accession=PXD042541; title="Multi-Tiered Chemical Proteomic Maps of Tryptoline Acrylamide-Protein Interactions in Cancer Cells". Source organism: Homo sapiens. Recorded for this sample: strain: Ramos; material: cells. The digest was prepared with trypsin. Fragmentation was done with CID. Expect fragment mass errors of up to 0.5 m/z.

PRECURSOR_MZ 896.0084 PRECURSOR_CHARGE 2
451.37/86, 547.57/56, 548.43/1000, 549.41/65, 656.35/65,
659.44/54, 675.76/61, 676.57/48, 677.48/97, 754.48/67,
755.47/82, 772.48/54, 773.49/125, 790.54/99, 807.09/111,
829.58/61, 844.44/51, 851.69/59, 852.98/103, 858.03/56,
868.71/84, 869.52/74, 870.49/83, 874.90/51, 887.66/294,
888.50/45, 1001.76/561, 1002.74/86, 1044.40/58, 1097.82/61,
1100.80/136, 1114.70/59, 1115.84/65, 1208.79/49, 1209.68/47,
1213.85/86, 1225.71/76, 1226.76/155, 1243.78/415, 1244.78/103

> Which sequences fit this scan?
STAGNFLVNPLEPK(tmtpro) - secure, 99%

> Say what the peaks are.
451.37: y1; 548.43: y2; 549.41: y2 isotope; 659.44: y3-H2O; 677.48: y3; 772.48: b8-H2O; 773.49: b8-NH3; 790.54: b8 or y4; 852.98: y13++; 887.66: y5; 888.50: y5 isotope; 1001.76: y6; 1002.74: y6 isotope; 1100.80: y7; 1114.70: b11; 1213.85: y8; 1225.71: b12-H2O; 1226.76: b12-NH3; 1243.78: b12; 1244.78: b12 isotope

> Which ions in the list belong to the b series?
b11 and b12.